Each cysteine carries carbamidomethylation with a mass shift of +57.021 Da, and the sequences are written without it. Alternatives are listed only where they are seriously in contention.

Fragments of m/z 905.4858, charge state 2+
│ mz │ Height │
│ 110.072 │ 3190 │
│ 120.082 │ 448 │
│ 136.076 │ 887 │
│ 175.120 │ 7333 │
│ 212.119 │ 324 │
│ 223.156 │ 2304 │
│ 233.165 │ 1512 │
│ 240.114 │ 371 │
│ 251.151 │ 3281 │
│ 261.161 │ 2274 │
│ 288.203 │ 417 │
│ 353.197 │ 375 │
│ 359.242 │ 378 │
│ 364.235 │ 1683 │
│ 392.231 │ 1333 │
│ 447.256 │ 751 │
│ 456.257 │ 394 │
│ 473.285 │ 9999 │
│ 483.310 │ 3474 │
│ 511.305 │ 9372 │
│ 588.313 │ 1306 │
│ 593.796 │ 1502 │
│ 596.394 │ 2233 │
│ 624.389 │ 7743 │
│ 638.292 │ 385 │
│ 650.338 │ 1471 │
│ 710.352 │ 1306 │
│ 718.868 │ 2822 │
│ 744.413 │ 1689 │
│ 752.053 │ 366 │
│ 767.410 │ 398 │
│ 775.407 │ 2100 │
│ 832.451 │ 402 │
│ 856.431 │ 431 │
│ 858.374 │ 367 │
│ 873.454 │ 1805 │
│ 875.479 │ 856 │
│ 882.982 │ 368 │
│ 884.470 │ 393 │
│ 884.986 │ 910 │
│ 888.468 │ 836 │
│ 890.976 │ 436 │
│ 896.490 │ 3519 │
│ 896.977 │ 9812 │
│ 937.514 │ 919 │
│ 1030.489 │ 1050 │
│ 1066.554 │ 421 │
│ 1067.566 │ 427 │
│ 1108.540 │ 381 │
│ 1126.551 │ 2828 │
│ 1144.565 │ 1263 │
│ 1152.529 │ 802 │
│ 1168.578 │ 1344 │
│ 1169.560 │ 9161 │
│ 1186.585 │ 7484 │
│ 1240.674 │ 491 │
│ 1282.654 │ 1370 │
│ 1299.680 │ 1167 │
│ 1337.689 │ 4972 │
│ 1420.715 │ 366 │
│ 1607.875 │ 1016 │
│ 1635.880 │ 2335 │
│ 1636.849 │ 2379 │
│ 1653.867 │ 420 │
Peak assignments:
m/z 473.29: y4
m/z 896.98: prec-NH3(2+)
m/z 511.31: b4
m/z 1169.56: y10-NH3
m/z 624.39: b5
m/z 1186.59: y10
m/z 175.12: y1
m/z 1337.69: b11
m/z 896.49: prec-H2O(2+)
m/z 483.31: a4
m/z 251.15: internal-LH
m/z 110.07: imm. H
m/z 718.87: y12(2+)
m/z 223.16: internal-LH-CO
m/z 261.16: b2
m/z 596.39: a5
m/z 775.41: y13(2+)
m/z 873.45: y7
m/z 744.41: y6
m/z 364.24: internal-ILH
m/z 233.17: a2
m/z 593.80: y10(2+)
m/z 650.34: y11(2+)
m/z 1282.65: y11-NH3
m/z 1168.58: y10-H2O
m/z 588.31: y5
m/z 710.35: y12-NH3(2+)
m/z 1299.68: y11
m/z 937.51: b8
m/z 120.08: imm. F
m/z 856.43: y7-NH3
m/z 1067.57: b9 isotope
m/z 1066.55: b9
m/z 288.20: y2
m/z 456.26: y4-NH3
m/z 359.24: y3
Rank 1: FILHIPSEERDNAIR
Probability: 99%
Molecular formula: C80H128N24O24
Calculated monoisotopic mass: 1808.9533 Da
Mass error: +2.1 ppm
Intensity explained: 83%
Cleavages seen: 11 of 14
Protein match: m7GpppN-mRNA hydrolase (DCP2, Q8IU60)
Location: 20-34

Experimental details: The sample was prepared from Homo sapiens. Digestion: trypsin. Fragmentation: HCD.